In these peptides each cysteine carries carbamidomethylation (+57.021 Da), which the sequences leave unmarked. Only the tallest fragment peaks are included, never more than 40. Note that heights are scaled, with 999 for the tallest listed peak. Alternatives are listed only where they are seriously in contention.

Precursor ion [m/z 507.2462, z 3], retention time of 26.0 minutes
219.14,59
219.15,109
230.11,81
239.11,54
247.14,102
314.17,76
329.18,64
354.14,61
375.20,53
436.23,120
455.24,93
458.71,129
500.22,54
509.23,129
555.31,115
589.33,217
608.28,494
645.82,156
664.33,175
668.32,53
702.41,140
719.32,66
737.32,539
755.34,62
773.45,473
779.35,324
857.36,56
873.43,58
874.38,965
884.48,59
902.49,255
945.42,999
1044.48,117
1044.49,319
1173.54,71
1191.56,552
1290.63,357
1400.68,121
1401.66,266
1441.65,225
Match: TQVFVAHEGDNFR - 0.99
Modifications: none | Bond coverage: 8 of 12 | Source protein: Deoxyguanosinetriphosphate triphosphohydrolase-like protein (CCNA_02087, B8GX62) | Protein positions: 56-68 | Species: Caulobacter vibrioides | Order not shown by the fragments: T1-Q2, G9-D10, N11-R13
Annotation: internal VF-CO at 219.15, b2 at 230.11, internal VF at 247.14, b3 at 329.18, y3 at 436.23, y5 at 608.28, y11++ at 645.82, y6-H2O at 719.32, y6 at 737.32, y7-NH3 at 857.36, y7 at 874.38, y8 at 945.42, y9 at 1044.49, y10-H2O at 1173.54, y10 at 1191.56, y11 at 1290.63, y12-H2O at 1400.68, y12-NH3 at 1401.66

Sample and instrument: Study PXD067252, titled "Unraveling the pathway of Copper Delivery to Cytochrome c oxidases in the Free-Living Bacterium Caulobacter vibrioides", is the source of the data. Organism(s): Caulobacter vibrioides NA1000. Recorded for this sample: strain: NA1000; material: whole cells. Protease for the digest: trypsin. Acquisition was done on timsTOF Pro.